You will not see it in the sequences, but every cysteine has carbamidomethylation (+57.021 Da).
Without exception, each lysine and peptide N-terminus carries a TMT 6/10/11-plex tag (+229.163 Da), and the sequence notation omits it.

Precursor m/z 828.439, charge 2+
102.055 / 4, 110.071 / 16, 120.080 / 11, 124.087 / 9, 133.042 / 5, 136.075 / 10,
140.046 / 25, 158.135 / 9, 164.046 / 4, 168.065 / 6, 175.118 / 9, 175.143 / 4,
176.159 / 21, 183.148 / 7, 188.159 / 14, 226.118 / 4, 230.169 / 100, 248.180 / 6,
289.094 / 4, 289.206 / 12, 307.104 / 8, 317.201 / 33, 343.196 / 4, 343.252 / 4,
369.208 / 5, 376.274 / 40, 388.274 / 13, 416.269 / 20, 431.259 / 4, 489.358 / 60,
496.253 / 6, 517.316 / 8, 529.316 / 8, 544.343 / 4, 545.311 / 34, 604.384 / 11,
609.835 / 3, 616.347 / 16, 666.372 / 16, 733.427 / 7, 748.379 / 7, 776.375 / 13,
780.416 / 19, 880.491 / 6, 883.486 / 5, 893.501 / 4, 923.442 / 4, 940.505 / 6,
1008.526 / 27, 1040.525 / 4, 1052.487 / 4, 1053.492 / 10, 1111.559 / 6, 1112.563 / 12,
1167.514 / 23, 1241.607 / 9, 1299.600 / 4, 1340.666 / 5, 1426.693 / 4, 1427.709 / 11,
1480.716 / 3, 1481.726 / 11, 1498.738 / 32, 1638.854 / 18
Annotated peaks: {"102.055": "imm. E", "120.080": "imm. F", "133.042": "imm. C(cam)", "230.169": "cleaved tag", "289.206": "a1", "317.201": "b1", "376.274": "y1", "388.274": "a2", "416.269": "b2", "489.358": "y2", "517.316": "a3", "545.311": "b3", "604.384": "y3", "616.347": "b4", "733.427": "y4", "748.379": "a5", "776.375": "b5", "880.491": "y5", "923.442": "b6", "1040.525": "y6", "1052.487": "b7", "1111.559": "y7", "1167.514": "b8"}
Candidates, best first:
  SVEACFEDLK (0.99)
PTMs: only the fixed ones | Molecular formula: C67[13C]8H120N14[15N]2O23S | Calculated monoisotopic mass: 1654.8642 Da | Intensity explained: 53% | Bonds covered: 9 of 9 | Source protein: Leucine zipper transcription factor-like protein 1 (NEMVEDRAFT_v1g91032, A7RRK9) | Residues: 29-38 | Taxon: Nematostella vectensis

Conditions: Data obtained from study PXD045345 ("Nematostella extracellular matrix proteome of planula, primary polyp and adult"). The sample originates from Nematostella vectensis. Digestion enzyme: trypsin. The experiment used Q Exactive as its mass spectrometer.